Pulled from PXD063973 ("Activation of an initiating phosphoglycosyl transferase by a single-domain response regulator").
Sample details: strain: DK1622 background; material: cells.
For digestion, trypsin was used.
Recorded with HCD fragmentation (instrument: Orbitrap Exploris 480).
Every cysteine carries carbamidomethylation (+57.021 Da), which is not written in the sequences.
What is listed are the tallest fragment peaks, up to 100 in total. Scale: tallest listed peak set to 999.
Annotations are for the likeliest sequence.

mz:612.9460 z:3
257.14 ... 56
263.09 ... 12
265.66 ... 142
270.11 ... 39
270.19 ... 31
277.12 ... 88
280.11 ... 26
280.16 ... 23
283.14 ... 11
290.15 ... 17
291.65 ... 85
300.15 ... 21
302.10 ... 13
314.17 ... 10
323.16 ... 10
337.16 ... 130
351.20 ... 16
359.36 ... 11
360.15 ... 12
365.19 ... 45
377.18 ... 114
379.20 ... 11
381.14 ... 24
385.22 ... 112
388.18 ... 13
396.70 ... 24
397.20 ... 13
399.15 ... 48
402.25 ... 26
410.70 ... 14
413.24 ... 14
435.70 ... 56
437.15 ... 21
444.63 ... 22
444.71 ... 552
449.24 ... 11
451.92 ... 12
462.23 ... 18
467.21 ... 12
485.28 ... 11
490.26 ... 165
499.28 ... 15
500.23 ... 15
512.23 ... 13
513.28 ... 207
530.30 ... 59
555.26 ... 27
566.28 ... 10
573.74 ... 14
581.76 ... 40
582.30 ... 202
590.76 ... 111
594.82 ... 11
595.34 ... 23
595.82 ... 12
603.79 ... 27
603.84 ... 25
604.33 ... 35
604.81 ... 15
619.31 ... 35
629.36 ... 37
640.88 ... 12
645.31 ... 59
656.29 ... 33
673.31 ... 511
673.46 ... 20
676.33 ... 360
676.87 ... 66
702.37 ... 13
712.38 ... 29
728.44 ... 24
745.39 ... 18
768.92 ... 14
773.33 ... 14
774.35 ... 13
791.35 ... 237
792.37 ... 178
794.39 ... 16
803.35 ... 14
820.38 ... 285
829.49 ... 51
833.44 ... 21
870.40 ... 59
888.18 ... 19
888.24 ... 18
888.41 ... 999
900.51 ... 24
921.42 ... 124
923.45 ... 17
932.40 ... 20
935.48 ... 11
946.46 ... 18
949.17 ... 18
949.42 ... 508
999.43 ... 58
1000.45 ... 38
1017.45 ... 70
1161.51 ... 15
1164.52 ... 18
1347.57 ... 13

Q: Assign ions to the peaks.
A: 888.41: y8, 444.71: y8^2, 673.31: b5, 949.42: b7, 676.33: y6, 820.38: b6, 791.35: y7, 513.28: b4, 490.26: y4, 337.16: b5^2, 921.42: a7, 377.18: y3, 385.22: b3, 277.12: internal FE, 1017.45: y9, 645.31: a5, 870.40: y8-H2O, 435.70: y8-H2O^2, 257.14: b4^2, 399.15: internal EPDG, 270.11: internal PDG, 619.31: y5, 656.29: b5-NH3, 270.19: b2, 437.15: internal CFE, 300.15: internal GEI, 932.40: b7-NH3, 1164.52: y10, 290.15: y2, 500.23: y9-H2O^2, 1161.51: b9, 410.70: b6^2, 803.35: b6-NH3, 774.35: b13^2, 302.10: internal DGE, 1347.57: b11, 512.23: internal PDGEI, 360.15: y3-NH3, 485.28: a4

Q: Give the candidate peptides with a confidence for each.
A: RIDQCFEPDGEISDR (prob. 99%)

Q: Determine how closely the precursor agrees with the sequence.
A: The theoretical value, m/z 612.9442, yields a relative error of +2.9 ppm.

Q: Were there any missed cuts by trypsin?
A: 1, after R1.

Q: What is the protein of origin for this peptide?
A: Endonuclease MutS2 (mutS2, Q1D4Q8), residues 136 to 150.

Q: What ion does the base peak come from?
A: The identity of the m/z 888.41 peak is y8: the last 8 residues (PDGEISDR), charge 1+.